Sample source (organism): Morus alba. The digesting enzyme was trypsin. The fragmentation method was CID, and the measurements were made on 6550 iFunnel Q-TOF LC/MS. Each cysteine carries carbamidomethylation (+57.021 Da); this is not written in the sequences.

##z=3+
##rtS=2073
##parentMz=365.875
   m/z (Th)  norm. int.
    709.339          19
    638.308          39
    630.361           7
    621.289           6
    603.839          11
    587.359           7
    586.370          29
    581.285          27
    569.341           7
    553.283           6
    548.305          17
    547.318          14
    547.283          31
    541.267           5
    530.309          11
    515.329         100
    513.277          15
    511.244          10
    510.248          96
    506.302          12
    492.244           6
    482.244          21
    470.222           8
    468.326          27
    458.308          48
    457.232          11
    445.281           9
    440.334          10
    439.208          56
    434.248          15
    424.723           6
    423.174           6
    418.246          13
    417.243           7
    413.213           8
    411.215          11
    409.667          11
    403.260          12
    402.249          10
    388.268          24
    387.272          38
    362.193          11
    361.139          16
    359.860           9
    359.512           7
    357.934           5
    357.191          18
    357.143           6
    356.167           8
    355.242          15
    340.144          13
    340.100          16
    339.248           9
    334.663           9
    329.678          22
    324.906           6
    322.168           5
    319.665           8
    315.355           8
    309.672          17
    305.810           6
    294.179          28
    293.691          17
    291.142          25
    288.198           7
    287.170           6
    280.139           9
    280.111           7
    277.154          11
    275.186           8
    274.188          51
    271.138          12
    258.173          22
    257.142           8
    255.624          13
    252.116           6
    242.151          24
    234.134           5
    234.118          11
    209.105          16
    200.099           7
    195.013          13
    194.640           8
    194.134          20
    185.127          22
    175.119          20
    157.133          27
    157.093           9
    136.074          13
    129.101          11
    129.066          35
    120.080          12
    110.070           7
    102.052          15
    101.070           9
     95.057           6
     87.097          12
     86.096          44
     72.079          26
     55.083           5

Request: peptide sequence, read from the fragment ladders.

The neutral mass is 1094.603 Da for the 3+ precursor at m/z 365.875.

The y ladder begins at 19.018 (water plus a proton) and is read from the C-terminus:
y1 175.119: +156.101 = R
y2 274.188: +99.069 = V
y3 387.272: +113.084 = L/I
y4 458.308: +71.036 = A
y5 515.329: +57.021 = G
y6 586.370: +71.041 = A
Difference between MH+ and the last y ion: 509.24 = an open gap

Reading the b ions from the N-terminus, with a proton (1.007) as the start:
b2 209.105: +208.098 = tentatively A + H, order unknown
b3 340.144: +131.039 = M
b4 439.208: +99.064 = V
b5 510.248: +71.040 = A
b6 581.285: +71.037 = A
b7 638.308: +57.023 = G
b8 709.339: +71.031 = A
End of the b ladder to MH+ - H2O: 368.26 = an open gap

These steps get as far as [208.098 Da]MVAAGALVR, leaving the gaps open. Mass does not tell L from I, so L stands for either.

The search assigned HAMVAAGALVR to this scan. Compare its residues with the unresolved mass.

HA weighs 208.096, for the gap of 208.098.
The whole peptide comes to 1094.602 Da, against 1094.603 measured.

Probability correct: 99%
Matched peaks: 175.12 y1 | 274.19 y2 | 387.27 y3 | 458.31 y4 | 515.33 y5 | 258.17 y5(2+) | 586.37 y6 | 293.69 y6(2+) | 209.11 b2 | 340.14 b3 | 439.21 b4 | 510.25 b5 | 255.62 b5(2+) | 581.29 b6 | 291.14 b6(2+) | 638.31 b7 | 709.34 b8 | 569.34 y6-NH3 | 492.24 b5-H2O | 411.22 a4 | 548.31 prec(2+) | 101.07 internal-AG-CO | 129.07 internal-AG | 157.13 internal-AL-CO | 185.13 internal-AL | 242.15 internal-VAA | 271.14 internal-AAGA | 72.08 imm V | 86.10 imm L/I | 110.07 imm H